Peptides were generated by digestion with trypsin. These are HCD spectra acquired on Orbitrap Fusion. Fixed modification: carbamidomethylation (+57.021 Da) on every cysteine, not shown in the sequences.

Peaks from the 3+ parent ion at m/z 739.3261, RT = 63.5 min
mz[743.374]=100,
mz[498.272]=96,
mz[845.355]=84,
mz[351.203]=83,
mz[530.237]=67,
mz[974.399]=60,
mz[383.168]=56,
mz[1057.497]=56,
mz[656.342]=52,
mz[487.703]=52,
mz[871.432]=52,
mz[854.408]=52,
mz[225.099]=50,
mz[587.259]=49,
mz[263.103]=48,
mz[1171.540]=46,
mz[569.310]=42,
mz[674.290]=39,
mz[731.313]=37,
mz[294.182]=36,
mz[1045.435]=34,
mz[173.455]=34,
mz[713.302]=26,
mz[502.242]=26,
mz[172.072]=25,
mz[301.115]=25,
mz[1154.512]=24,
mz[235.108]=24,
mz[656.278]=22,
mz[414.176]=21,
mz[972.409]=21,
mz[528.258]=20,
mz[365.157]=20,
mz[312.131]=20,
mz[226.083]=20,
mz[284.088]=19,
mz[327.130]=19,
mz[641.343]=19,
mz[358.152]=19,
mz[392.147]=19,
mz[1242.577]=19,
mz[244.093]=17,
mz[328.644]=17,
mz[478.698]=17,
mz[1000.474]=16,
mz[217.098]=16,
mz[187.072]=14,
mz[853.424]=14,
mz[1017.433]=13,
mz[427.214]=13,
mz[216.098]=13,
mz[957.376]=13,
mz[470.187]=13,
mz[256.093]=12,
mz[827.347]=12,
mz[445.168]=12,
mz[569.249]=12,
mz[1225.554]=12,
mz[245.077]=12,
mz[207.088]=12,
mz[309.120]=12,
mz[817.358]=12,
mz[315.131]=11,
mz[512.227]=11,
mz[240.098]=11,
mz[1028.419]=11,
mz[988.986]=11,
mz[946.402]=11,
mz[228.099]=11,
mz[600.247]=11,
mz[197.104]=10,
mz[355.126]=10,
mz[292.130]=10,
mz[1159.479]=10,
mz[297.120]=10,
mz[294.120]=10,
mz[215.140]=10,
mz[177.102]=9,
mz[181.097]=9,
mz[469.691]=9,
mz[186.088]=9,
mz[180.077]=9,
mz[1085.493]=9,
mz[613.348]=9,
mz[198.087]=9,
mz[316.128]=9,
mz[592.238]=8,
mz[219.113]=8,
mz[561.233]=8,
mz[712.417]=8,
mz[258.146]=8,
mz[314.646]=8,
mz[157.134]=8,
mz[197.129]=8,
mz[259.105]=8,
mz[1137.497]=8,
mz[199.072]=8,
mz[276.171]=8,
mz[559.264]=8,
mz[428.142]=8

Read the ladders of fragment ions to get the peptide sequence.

The precursor has m/z 739.3261 and charge 3+, which gives a neutral mass of 2214.956 Da.

The y series goes from the C-terminus, and its starting value is water plus a proton (19.018):
y2 294.182: +275.164 = a gap that fits F + K (order open)
y3 351.203: +57.021 = G
y4 498.272: +147.069 = F
y5 569.310: +71.038 = A
y6 656.342: +87.032 = S
y7 743.374: +87.032 = S
y8 871.432: +128.058 = Q
y9 1000.474: +129.042 = E
y10 1057.497: +57.023 = G
y11 1171.540: +114.043 = N
y12 1242.577: +71.037 = A
What is left from the last y ion to MH+: 973.39 = residues not identified by this step

b ions: N-terminus first, starting mass one proton (1.007):
b2 225.099: +224.092 = a gap that fits H + S (order open)
b3 312.131: +87.032 = S
b4 383.168: +71.037 = A
b5 530.237: +147.069 = F
b6 587.259: +57.022 = G
b7 674.290: +87.031 = S
b8 731.313: +57.023 = G
b9 845.355: +114.042 = N
b10 974.399: +129.044 = E
b11 1045.435: +71.036 = A
b12 1159.479: +114.044 = N

Sequence with mass gaps: <gap 224.092>SAFGSGNEANGEQSSAFG<gap 275.164>.

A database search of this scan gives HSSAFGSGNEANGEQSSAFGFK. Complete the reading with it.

224.092: HS, 224.091 by calculation
275.164: FK, 275.163 by calculation
Its calculated mass is 2214.957 Da, and the precursor gives 2214.956.

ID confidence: 99%
Peak identities: y2 = 294.18 | y3 = 351.20 | y4 = 498.27 | y5 = 569.31 | y6 = 656.34 | y7 = 743.37 | y8 = 871.43 | y9 = 1000.47 | y10 = 1057.50 | y11 = 1171.54 | y12 = 1242.58 | b2 = 225.10 | b3 = 312.13 | b4 = 383.17 | b5 = 530.24 | b6 = 587.26 | b7 = 674.29 | b8 = 731.31 | b9 = 845.36 | b10 = 974.40 | b10²⁺ = 487.70 | b11 = 1045.44 | b12 = 1159.48 | y2-H2O = 276.17 | y8-H2O = 853.42 | y8-NH3 = 854.41 | y8-H2O²⁺ = 427.21 | y11-NH3 = 1154.51 | y12-NH3 = 1225.55 | b2-H2O = 207.09 | b3-H2O = 294.12 | b4-H2O = 365.16 | b5-H2O = 512.23 | b6-H2O = 569.25 | b7-H2O = 656.28 | b7-H2O²⁺ = 328.64 | b8-H2O = 713.30 | b9-H2O = 827.35 | b9-H2O²⁺ = 414.18 | b10-NH3 = 957.38 | b10-H2O²⁺ = 478.70 | b13-NH3²⁺ = 600.25 | a2 = 197.10 | a5 = 502.24 | a6 = 559.26 | a9 = 817.36 | a10 = 946.40 | GN internal = 172.07 | AN internal = 186.09 | GE internal = 187.07 | QS-H2O internal = 198.09 | QS internal = 216.10 | AF internal = 219.11 | NE-H2O internal = 226.08 | NE internal = 244.09 | SGN internal = 259.11 | FGS internal = 292.13 | NEA-H2O internal = 297.12 | GNE internal = 301.12 | NEA internal = 315.13 | GSGN internal = 316.13